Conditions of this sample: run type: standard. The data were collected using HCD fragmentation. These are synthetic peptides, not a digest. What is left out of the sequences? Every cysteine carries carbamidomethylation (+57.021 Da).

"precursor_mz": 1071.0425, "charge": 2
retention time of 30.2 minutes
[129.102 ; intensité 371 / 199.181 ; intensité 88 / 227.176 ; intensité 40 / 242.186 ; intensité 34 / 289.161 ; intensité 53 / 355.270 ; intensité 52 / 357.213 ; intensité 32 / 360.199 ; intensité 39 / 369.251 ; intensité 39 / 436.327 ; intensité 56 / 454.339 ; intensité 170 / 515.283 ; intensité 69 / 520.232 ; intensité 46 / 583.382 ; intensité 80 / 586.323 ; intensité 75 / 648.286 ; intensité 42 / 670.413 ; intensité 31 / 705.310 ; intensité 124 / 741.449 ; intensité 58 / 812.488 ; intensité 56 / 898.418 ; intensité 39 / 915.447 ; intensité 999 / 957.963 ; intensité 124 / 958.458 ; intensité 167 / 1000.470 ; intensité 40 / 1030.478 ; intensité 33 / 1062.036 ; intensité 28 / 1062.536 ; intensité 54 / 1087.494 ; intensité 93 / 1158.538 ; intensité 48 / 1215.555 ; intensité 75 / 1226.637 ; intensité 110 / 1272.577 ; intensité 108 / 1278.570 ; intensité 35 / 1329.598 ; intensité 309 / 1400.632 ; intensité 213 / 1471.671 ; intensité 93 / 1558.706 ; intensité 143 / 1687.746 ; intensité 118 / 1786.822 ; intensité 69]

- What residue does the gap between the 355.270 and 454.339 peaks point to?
  It works out to 99.069, which fits valine (V) (residue mass 99.068).

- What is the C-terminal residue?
  Residue: arginine (R).

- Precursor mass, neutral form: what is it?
  Evaluating 2 × (m/z − 1.00728) gives 2140.070 Da.

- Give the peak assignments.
  289.161: y3; 360.199: y4; 520.232: y5; 648.286: y7; 705.310: y8; 915.447: y10; 1030.478: y11; 1087.494: y12; 1158.538: y13; 1215.555: y14; 1272.577: y15; 1329.598: y16; 1400.632: y17; 1471.671: y18; 1558.706: y19; 1687.746: y20; 1786.822: y21; 957.963: y22++; 227.176: b2; 355.270: b3; 454.339: b4; 583.382: b5; 670.413: b6; 741.449: b7; 812.488: b8; 1226.637: b14; 898.418: y10-NH3; 436.327: b4-H2O; 199.181: a2; 1062.036: p-H2O++; 1062.536: p-NH3++; 242.186: internal IK; 357.213: internal KVE; 958.458: y22++ iso1

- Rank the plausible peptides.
  LIKVESAAGGGAGDPLGGACAGGR - 0.99

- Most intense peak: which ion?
  Ion y10 is the peak at m/z 915.447: the last 10 residues (PLGGACAGGR), charge 1+.

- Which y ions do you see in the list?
  y3, y4, y5, y7, y8, y10, y11, y12, y13, y14, y15, y16, y17, y18, y19, y20, y21 and y22.

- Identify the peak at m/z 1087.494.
  The signal at m/z 1087.494 is annotated y12: the last 12 residues (GDPLGGACAGGR), charge 1+.

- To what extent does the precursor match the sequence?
  The error is +0.4 ppm, given a calculated m/z of 1071.0420.